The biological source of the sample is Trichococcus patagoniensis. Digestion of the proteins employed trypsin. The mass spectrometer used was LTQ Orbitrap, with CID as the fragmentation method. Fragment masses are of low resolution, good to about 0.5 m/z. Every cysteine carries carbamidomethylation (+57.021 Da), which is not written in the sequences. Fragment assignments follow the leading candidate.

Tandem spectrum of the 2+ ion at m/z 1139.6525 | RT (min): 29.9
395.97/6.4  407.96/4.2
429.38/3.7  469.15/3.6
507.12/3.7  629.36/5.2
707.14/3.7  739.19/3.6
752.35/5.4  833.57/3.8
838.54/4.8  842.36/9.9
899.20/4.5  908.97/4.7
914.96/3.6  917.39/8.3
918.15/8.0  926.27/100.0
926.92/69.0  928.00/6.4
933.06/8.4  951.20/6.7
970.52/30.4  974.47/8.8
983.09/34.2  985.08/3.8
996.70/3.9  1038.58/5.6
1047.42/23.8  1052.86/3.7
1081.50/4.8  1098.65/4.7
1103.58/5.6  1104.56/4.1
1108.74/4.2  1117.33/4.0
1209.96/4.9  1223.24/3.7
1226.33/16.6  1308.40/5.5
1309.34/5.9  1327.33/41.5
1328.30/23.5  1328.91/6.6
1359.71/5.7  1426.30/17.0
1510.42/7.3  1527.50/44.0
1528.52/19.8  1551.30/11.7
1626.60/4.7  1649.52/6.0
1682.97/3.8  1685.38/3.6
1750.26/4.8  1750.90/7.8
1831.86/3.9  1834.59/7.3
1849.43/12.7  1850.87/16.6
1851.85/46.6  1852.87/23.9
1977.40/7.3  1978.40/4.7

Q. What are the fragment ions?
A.
* 629.36 = y6
* 970.52 = y10
* 1098.65 = y11
* 1226.33 = y12
* 1327.33 = y13
* 1527.50 = y15
* 1626.60 = y16
* 842.36 = y17++
* 1851.85 = y19
* 926.27 = y19++
* 983.09 = y20++
* 1047.42 = y21++
* 951.20 = b10
* 1308.40 = b13
* 1750.90 = b18
* 1081.50 = y11-NH3
* 917.39 = y19-H2O++
* 1831.86 = b19-H2O
* 974.47 = y20-H2O++ or y20-NH3++
* 1328.30 = y13 isotope
* 1528.52 = y15 isotope
* 1852.87 = y19 isotope

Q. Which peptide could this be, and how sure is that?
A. AIEIPAGVTVTQQGNAVTVKGPK
Match confidence: 0.99